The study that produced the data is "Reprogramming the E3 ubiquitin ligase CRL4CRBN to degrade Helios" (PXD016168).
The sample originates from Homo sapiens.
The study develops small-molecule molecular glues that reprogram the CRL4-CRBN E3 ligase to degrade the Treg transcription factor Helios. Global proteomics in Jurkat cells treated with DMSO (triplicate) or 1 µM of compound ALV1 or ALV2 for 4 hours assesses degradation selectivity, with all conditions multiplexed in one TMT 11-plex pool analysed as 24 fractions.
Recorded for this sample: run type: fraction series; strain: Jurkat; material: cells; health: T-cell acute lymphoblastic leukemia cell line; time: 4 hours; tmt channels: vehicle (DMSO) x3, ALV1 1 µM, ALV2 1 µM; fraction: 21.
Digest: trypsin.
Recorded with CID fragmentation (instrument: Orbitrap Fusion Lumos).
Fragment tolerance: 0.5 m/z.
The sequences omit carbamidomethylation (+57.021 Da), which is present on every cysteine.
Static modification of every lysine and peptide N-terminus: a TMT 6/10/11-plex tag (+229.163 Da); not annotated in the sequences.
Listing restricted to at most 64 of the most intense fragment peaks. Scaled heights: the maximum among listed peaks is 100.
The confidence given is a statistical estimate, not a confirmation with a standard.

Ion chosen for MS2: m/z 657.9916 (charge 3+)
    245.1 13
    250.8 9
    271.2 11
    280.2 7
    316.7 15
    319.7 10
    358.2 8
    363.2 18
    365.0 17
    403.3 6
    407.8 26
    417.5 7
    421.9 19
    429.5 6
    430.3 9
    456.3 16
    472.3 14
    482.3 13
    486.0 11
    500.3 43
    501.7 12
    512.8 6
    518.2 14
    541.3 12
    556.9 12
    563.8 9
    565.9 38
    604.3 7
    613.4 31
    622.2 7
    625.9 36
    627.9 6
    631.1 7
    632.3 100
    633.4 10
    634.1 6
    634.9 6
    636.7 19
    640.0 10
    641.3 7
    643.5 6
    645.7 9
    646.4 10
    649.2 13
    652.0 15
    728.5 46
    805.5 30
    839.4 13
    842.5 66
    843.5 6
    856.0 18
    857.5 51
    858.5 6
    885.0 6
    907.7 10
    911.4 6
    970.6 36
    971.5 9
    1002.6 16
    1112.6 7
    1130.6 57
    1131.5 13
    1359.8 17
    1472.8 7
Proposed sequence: QNCPICLEDIHTSR (very strong)
Calculated monoisotopic mass: 1970.9505 Da
Protein: RING finger and CHY zinc finger domain-containing protein 1 (RCHY1, Q96PM5)
Organism: Homo sapiens
Residues the ladder does not order: P4-I5, S13-R14
Explained peaks:
mz,ion
363.2,y3
500.3,y4
250.8,y4++
613.4,y5
728.5,y6
365.0,y6++
857.5,y7
429.5,y7++
970.6,y8
486.0,y8++
1130.6,y9
565.9,y9++
358.2,b1
472.3,b2
632.3,b3
316.7,b3++
842.5,b5
421.9,b5++
1002.6,b6
1359.8,b9
1472.8,b10
805.5,b11++
856.0,b12++
245.1,y2-NH3
482.3,y4-H2O
1112.6,y9-H2O
556.9,y9-H2O++
604.3,a3
652.0,p-H2O+++
633.4,b3 M+1
843.5,b5 M+1
858.5,y7 M+1
971.5,y8 M+1
1131.5,y9 M+1